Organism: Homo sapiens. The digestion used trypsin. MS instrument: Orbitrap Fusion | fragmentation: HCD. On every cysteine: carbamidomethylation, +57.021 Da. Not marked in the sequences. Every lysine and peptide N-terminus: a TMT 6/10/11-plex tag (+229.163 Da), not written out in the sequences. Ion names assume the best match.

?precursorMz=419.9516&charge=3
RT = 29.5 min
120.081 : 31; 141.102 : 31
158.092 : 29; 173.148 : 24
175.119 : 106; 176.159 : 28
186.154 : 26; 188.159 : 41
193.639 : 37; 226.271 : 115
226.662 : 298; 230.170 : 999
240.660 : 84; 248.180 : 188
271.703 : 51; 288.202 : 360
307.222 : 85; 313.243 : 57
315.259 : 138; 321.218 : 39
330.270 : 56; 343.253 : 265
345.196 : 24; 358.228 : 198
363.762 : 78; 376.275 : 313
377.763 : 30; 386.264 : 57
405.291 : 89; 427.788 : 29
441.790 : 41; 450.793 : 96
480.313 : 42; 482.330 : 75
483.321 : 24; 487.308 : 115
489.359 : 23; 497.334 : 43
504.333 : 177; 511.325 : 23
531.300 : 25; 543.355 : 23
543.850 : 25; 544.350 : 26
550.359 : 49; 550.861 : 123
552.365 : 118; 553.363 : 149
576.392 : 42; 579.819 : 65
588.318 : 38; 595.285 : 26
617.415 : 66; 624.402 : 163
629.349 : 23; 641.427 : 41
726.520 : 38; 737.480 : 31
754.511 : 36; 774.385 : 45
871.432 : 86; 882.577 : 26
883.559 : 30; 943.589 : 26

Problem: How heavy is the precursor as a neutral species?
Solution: (m/z − 1.00728) × 3 = 1256.833 Da.

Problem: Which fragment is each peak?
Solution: {"230.17": "cleaved tag", "376.28": "y1", "504.33": "y2", "624.40": "b4-NH3", "553.36": "b3-NH3", "487.31": "y2-NH3", "482.33": "b2-NH3", "617.42": "y3", "386.26": "b1", "441.79": "b6++", "641.43": "b4", "321.22": "b4++", "726.52": "a5", "193.64": "b1++", "754.51": "b5", "737.48": "b5-NH3", "377.76": "b5++", "882.58": "b6"}

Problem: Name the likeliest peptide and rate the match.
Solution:
#1 RLAALQK (confidence 85%)

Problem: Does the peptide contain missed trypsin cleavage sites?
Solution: The count is 1, after R1.

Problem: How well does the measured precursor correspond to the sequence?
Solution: That is an error of -0.4 ppm, since the calculated m/z is 419.9518.

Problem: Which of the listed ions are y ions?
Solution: y1, y2 and y3.